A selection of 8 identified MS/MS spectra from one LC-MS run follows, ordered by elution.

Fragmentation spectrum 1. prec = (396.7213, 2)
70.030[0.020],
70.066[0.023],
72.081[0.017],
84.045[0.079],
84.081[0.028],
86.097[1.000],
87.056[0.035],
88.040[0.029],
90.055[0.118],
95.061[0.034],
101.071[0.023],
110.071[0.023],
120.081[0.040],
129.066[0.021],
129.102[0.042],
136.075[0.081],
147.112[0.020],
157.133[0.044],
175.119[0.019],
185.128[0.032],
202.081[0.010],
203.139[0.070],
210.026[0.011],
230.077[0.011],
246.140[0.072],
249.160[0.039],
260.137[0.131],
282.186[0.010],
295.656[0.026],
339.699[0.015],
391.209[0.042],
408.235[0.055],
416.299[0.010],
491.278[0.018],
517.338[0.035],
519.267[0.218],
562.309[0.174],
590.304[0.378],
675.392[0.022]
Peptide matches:
* RYAQALA (0.98)
Elemental formula: C35H57N11O10
Assignments:
| m/z | ion |
|---|---|
| 84.045 | imm. Q-NH3 |
| 86.097 | imm. L/I |
| 90.055 | y1 |
| 101.071 | imm. Q |
| 136.075 | imm. Y |
| 185.128 | y2-H2O |
| 203.139 | y2 |
| 260.137 | b4++ |
| 295.656 | b5++ |
| 391.209 | b3 |
| 519.267 | b4 |
| 562.309 | a5 |
| 590.304 | b5 |

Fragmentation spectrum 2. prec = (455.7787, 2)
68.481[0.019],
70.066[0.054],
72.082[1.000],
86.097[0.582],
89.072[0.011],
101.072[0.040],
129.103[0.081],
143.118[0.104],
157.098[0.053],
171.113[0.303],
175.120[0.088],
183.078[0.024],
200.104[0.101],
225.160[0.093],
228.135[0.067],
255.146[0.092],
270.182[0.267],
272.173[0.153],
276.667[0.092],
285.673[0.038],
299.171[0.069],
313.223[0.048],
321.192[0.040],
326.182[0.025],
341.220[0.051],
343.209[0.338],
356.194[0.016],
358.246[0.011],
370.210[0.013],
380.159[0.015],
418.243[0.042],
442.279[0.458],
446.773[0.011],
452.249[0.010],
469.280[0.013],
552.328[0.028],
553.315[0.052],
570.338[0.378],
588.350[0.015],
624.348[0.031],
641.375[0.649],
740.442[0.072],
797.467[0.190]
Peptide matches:
* LGVAQVAPR (0.99)
Elemental formula: C40H71N13O11; From protein: PvdL (pvdL, Q9I157)
Assignments:
| m/z | ion |
|---|---|
| 70.066 | imm. P |
| 72.082 | imm. V |
| 86.097 | imm. L/I |
| 101.072 | imm. Q |
| 129.103 | internal GV-CO |
| 143.118 | a2 |
| 157.098 | internal GV |
| 171.113 | b2 |
| 175.120 | y1 |
| 200.104 | internal AQ |
| 228.135 | internal QV |
| 255.146 | y2-NH3 |
| 270.182 | b3 |
| 272.173 | y2 |
| 285.673 | y5++ |
| 299.171 | internal VAQ |
| 313.223 | a4 |
| 321.192 | y6++ |
| 326.182 | y3-NH3 |
| 341.220 | b4 |
| 343.209 | y3 |
| 356.194 | internal GVAQ |
| 370.210 | internal AQVA |
| 442.279 | y4 |
| 446.773 | precursor-H2O++ |
| 452.249 | b5-NH3 |
| 469.280 | b5 |
| 553.315 | y5-NH3 |
| 570.338 | y5 |
| 624.348 | y6-NH3 |
| 641.375 | y6 |
| 740.442 | y7 |
| 797.467 | y8 |

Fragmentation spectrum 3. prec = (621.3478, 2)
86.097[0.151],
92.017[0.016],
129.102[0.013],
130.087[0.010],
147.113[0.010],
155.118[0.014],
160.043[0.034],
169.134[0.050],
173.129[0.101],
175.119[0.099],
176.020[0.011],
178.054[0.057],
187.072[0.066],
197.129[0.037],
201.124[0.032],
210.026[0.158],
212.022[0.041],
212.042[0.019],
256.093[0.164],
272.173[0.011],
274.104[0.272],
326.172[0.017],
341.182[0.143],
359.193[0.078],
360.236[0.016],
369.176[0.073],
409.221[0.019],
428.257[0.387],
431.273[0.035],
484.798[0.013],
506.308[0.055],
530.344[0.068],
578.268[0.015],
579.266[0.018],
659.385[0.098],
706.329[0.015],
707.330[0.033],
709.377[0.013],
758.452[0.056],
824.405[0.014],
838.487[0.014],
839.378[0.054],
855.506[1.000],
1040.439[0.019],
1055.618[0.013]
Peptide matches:
* ADSIPVEVAGKR (0.99)
Elemental formula: C53H92N16O18; From protein: Probable binding protein component of ABC iron transporter PA5217 (PA5217, Q9HTX3)
Assignments:
| m/z | ion |
|---|---|
| 86.097 | imm. L/I |
| 169.134 | internal PV-CO |
| 173.129 | internal SI-CO |
| 175.119 | y1 |
| 187.072 | b2 |
| 197.129 | internal PV |
| 201.124 | internal SI |
| 256.093 | b3-H2O |
| 274.104 | b3 |
| 326.172 | internal PVE |
| 360.236 | y3 |
| 369.176 | b4-H2O |
| 428.257 | y8++ |
| 431.273 | y4 |
| 484.798 | y9++ |
| 530.344 | y5 |
| 659.385 | y6 |
| 758.452 | y7 |
| 838.487 | y8-NH3 |
| 855.506 | y8 |
| 1055.618 | y10 |

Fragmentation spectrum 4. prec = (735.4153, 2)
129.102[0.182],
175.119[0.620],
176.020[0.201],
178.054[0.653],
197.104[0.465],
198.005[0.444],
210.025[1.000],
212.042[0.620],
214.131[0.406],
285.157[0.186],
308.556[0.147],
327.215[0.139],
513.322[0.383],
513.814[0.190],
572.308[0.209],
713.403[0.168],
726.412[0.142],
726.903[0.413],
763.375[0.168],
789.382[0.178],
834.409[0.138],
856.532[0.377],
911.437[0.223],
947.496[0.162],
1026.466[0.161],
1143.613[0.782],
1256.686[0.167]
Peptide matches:
* GRIPVIAGTGANSTR (0.90)
Elemental formula: C61H108N22O20; From protein: 4-hydroxy-tetrahydrodipicolinate synthase (dapA, Q9I4W3)
Assignments:
| m/z | ion |
|---|---|
| 175.119 | y1 |
| 197.104 | b2-NH3 |
| 214.131 | b2 |
| 327.215 | b3 |
| 572.308 | y12++ |
| 726.412 | precursor-H2O++ |
| 726.903 | precursor-NH3++ |
| 763.375 | y8 |
| 834.409 | y9 |
| 947.496 | y10 |
| 1143.613 | y12 |
| 1256.686 | y13 |

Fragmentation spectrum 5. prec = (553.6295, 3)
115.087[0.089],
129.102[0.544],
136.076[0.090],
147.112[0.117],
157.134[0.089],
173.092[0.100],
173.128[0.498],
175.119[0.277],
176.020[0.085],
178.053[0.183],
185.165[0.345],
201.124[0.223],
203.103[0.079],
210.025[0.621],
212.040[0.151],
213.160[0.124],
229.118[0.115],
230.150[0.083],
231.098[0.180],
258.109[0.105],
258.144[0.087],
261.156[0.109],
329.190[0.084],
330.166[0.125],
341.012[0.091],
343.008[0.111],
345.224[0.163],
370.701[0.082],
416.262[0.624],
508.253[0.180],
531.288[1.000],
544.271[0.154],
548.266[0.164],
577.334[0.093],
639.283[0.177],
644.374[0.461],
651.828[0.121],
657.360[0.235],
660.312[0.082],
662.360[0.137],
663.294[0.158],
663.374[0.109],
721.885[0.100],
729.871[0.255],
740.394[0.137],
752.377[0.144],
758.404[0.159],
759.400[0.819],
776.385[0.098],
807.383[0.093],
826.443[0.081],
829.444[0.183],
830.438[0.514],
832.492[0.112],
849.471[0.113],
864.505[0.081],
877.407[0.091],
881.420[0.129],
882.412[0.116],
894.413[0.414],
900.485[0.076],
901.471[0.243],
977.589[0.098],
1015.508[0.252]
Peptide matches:
* TKQADLTAADLDAAVR (0.99)
Elemental formula: C69H119N21O26; From protein: Large ribosomal subunit protein uL11 (rplK, Q9HWC5)
Assignments:
| m/z | ion |
|---|---|
| 173.092 | internal TA |
| 175.119 | y1 |
| 201.124 | internal DL-CO |
| 229.118 | internal DL |
| 230.150 | b2 |
| 258.109 | internal AAD |
| 330.166 | internal DLT |
| 345.224 | y3 |
| 370.701 | b7-H2O++ |
| 416.262 | y4 |
| 508.253 | b10++ |
| 531.288 | y5 |
| 544.271 | b5 |
| 644.374 | y6 |
| 657.360 | b6 |
| 740.394 | b7-H2O |
| 758.404 | b7 |
| 759.400 | y7 |
| 829.444 | b8 |
| 830.438 | y8 |
| 900.485 | b9 |
| 901.471 | y9 |
| 1015.508 | b10 |

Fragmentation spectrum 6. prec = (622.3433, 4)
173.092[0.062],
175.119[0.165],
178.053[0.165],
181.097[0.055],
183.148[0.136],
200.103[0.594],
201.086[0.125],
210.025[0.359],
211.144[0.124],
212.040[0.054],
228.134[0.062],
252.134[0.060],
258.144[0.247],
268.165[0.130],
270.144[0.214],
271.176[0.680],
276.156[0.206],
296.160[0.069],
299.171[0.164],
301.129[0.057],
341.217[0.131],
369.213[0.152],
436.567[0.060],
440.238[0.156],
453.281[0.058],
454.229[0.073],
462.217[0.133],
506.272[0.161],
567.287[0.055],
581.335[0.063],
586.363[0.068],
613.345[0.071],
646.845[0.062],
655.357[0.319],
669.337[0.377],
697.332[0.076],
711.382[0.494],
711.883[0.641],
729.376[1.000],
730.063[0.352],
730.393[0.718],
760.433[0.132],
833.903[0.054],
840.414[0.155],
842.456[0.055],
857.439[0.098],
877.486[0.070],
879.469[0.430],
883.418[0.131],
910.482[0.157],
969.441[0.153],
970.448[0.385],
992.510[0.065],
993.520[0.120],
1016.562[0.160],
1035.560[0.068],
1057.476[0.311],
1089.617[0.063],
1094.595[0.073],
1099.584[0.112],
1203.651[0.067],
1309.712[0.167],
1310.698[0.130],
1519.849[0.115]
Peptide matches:
* AAGVPTAVHYPIPLNKQPAVADEK (0.90)
Elemental formula: C113H180N30O33; From protein: UDP-2-acetamido-2-deoxy-3-oxo-D-glucuronate aminotransferase (wbpE, Q9HZ76)
Assignments:
| m/z | ion |
|---|---|
| 200.103 | b3 |
| 228.134 | internal AGV |
| 252.134 | internal PTA-H2O |
| 258.144 | y2-H2O |
| 268.165 | internal PAV |
| 270.144 | internal PTA |
| 271.176 | a4 |
| 276.156 | y2 |
| 299.171 | b4 |
| 369.213 | internal VPTA |
| 453.281 | internal PLNK |
| 454.229 | internal PAVAD |
| 462.217 | y4 |
| 506.272 | internal PTAVH |
| 646.845 | y12-NH3++ |
| 655.357 | y12++ |
| 669.337 | internal PTAVHY |
| 729.376 | y7 |
| 730.063 | y20+++ |
| 730.393 | y20+++ M+1 |
| 760.433 | y14++ |
| 840.414 | y8-NH3 |
| 857.439 | y8 |
| 910.482 | y16++ |
| 1094.595 | y20++ |
| 1099.584 | y10 |
| 1309.712 | y12 |
| 1519.849 | y14 |

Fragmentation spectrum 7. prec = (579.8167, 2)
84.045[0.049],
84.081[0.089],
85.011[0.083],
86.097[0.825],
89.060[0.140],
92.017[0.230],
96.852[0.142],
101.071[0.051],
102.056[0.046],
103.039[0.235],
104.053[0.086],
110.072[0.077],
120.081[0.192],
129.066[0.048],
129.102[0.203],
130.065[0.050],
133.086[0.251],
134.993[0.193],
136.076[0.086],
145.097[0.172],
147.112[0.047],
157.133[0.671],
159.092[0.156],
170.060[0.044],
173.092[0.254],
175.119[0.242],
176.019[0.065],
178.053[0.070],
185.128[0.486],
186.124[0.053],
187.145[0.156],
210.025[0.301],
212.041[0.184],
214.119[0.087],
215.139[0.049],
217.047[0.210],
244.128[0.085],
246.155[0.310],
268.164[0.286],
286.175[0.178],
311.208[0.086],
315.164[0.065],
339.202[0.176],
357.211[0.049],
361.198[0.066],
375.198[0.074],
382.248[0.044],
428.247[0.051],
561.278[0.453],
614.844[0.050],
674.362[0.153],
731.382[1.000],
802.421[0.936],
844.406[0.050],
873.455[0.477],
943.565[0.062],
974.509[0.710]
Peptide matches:
* ALTAAGIWEAR (0.99)
Elemental formula: C52H83N15O15; From protein: Type 3 secretion system secretin (pscC, Q9I319)
Assignments:
| m/z | ion |
|---|---|
| 84.045 | imm. E-H2O |
| 86.097 | imm. L/I |
| 101.071 | internal AG-CO |
| 102.056 | imm. E |
| 129.066 | internal AG |
| 145.097 | internal TA-CO |
| 157.133 | a2 |
| 159.092 | imm. W |
| 173.092 | internal TA |
| 175.119 | y1 |
| 185.128 | b2 |
| 187.145 | internal LT-CO |
| 215.139 | internal LT |
| 244.128 | internal TAA |
| 246.155 | y2 |
| 268.164 | b3-H2O |
| 286.175 | b3 |
| 339.202 | b4-H2O |
| 357.211 | b4 |
| 375.198 | y3 |
| 428.247 | b5 |
| 561.278 | y4 |
| 674.362 | y5 |
| 731.382 | y6 |
| 802.421 | y7 |
| 873.455 | y8 |
| 974.509 | y9 |

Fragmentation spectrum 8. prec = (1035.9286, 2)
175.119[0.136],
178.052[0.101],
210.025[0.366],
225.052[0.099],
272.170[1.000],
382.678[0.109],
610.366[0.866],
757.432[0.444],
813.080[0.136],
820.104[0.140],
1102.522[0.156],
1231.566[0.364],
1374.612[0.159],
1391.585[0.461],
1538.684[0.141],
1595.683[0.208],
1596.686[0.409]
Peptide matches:
* MSEQGFC[+57.0215]EDDDFPLQPR (0.99)
Elemental formula: C87H127N23O32S2; From protein: UPF0162 protein PA3419 (PA3419, Q9HYI6)
Assignments:
| m/z | ion |
|---|---|
| 175.119 | y1 |
| 272.170 | y2 |
| 610.366 | y5 |
| 757.432 | y6 |
| 1102.522 | y9 |
| 1231.566 | y10 |
| 1391.585 | y11 |
| 1538.684 | y12 |
| 1595.683 | y13 |

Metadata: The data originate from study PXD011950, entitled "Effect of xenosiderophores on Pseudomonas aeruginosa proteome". Origin (species): Pseudomonas aeruginosa PAO1. Experimental condition: strain: PAO1; material: cell lysate; medium: iron-starvation medium. Digestion protease: trypsin. Data were collected on Q Exactive.